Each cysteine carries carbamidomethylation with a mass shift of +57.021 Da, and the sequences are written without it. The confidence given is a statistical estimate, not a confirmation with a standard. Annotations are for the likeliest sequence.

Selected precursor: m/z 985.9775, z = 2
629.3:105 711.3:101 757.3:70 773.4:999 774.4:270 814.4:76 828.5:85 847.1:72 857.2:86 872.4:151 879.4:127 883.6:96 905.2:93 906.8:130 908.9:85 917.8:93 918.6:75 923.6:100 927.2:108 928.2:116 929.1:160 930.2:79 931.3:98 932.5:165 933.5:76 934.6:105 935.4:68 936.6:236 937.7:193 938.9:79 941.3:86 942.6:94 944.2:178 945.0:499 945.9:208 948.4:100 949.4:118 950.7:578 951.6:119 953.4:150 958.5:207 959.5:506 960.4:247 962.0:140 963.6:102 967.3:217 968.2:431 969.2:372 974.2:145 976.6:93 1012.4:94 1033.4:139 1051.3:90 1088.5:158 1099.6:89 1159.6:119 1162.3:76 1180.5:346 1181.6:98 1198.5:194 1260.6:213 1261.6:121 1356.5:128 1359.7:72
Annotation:
- 773.4: y(6)
- 872.4: y(7)
- 959.5: y(8)
- 1088.5: y(9)
- 1159.6: y(10)
- 1260.6: y(11)
- 1359.7: y(12)
- 711.3: b(6)
- 1012.4: b(9)
- 1099.6: b(10)
- 1198.5: b(11)
- 1180.5: b(11)-H2O
- 774.4: y(6) 13C
- 960.4: y(8) 13C
- 1181.6: b(11)-H2O 13C
- 1261.6: y(11) 13C
Top candidate: YGDYLVTAESVPMIQER
Est. probability: 0.90
Mods: none
Molecular formula: C87H135N21O29S
Precursor mass error: -2.6 ppm
Explained intensity: 35%
Bonds covered: 7 of 16
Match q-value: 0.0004
Neutral mass: 1969.940 Da
Residues the ladder does not order: Y1-L5, P12-R17

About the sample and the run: The enzyme used for digestion was trypsin. Fragmentation technique: CID. Fragment tolerance: 0.5 m/z.